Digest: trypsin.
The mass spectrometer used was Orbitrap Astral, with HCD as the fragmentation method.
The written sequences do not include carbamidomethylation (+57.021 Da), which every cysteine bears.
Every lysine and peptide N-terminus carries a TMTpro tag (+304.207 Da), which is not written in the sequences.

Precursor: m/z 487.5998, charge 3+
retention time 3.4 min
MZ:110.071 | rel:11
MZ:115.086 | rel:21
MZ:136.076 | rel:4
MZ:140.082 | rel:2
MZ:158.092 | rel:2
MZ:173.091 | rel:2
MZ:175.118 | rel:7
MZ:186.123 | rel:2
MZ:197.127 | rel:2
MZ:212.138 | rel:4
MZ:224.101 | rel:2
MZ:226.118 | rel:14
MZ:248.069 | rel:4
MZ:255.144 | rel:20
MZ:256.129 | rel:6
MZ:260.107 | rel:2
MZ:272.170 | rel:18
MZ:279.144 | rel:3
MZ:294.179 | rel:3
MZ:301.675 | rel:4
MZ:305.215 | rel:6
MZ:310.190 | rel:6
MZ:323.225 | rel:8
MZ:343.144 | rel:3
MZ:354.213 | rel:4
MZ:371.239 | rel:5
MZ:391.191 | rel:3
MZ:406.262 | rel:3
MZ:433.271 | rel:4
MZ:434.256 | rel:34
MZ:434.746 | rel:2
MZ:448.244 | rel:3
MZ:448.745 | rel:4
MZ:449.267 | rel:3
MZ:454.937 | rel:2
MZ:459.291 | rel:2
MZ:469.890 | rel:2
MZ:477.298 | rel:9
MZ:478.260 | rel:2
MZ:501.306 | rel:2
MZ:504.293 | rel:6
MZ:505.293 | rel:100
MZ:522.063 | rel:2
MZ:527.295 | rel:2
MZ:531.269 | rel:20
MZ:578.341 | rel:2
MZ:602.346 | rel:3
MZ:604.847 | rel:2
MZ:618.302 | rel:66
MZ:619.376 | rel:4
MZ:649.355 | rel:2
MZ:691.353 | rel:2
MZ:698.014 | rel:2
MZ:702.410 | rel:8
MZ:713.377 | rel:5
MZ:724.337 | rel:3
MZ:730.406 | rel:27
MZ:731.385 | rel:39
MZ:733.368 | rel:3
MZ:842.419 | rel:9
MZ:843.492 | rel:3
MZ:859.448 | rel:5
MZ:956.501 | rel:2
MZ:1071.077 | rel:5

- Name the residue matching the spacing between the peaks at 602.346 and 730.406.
  For a gap of 128.060, the match is glutamine (Q), with residue mass 128.059.

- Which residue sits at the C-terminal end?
  R (arginine).

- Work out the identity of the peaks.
  175.118	y1
272.170	y2
371.239	y3
186.123	y3++
531.269	y4
618.302	y5
731.385	y6
859.448	y7
956.501	y8
434.256	b1
505.293	b2
602.346	b3
730.406	b4
843.492	b5
158.092	y1-NH3
255.144	y2-NH3
354.213	y3-NH3
842.419	y7-NH3
713.377	b4-NH3
406.262	a1
477.298	a2
702.410	a4
197.127	internal VP
226.118	internal PQ
248.069	internal SC
260.107	internal CV
305.215	tag ion

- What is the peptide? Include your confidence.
  * EAPQISCVPR: 0.99

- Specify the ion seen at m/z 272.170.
  m/z 272.170 is identified as y2, representing the last 2 residues (PR), charge 1+.